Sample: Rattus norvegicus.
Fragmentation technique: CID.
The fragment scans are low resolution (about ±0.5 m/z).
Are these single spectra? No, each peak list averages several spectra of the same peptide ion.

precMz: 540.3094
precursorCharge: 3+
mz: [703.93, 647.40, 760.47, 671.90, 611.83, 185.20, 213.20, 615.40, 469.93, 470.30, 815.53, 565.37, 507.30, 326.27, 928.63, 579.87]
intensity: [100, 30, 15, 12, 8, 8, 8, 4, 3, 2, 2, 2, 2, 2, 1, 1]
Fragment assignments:
- 185.20: a2
- 213.20: b2
- 326.27: b3
- 469.93: y11+++
- 565.37: y4
- 611.83: y9++
- 647.40: y10++
- 703.93: y11++
- 760.47: y12++
- 815.53: y6
- 928.63: y7
Peptide call: VLLAM(+15.99)FLIHYVQR
Probability: 99%
Modifications: oxidation on M5; Calculated monoisotopic mass: 1617.9065 Da; Explained intensity: 89%; Backbone bonds with an ion: 7 of 12; Source protein: 3-oxo-5-alpha-steroid 4-dehydrogenase 1 (Srd5a1, P24008); Location: 86-98; Species: Rattus norvegicus; Order not fixed by the main ion series: M5-F6, I8-H9, Y10-R13